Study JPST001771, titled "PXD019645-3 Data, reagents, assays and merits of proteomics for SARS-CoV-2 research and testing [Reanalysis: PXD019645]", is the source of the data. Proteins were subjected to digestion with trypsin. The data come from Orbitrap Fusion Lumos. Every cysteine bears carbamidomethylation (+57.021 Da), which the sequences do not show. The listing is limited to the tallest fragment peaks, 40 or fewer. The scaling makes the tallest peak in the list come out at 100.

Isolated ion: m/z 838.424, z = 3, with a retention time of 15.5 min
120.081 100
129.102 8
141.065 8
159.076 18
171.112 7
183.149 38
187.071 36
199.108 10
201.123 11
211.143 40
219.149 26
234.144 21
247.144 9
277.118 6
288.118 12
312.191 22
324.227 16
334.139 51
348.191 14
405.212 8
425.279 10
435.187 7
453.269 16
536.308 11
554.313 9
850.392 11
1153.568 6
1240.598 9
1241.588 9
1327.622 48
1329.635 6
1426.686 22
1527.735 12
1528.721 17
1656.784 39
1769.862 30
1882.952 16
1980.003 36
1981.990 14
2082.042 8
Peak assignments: 120.08 [Imm-F] | 129.10 [y1-H2O] | 159.08 [a2] | 171.11 [int. TP-CO] | 183.15 [int. PL-CO] | 187.07 [b2] | 199.11 [int. TP] | 201.12 [int. VT] | 211.14 [int. PL] | 219.15 [int. FV-CO] | 234.14 [y2] | 247.14 [int. FV] | 277.12 [int. EF] | 312.19 [int. TPL] | 324.23 [int. PLL] | 334.14 [b3] | 348.19 [int. FVT] | 453.27 [int. PLLE] | 554.31 [int. PLLET] | 850.39 [y7] | 1153.57 [y9] | 1240.60 [y10] | 1327.62 [y11] | 1426.69 [y12] | 1527.74 [y13] | 1656.78 [y14] | 1769.86 [y15] | 1882.95 [y16] | 1980.00 [y17]
Peptide: GEFVTPLLETVSSFRPNEFESK 0.99
Chemical formula: C114H173N27O37 | Calculated mass: 2512.2486 Da | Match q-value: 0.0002 | Observed mass: 2512.250 Da | Order not shown by the fragments: G1-E2, V4-T5, F14-R15, P16-E20, S21-K22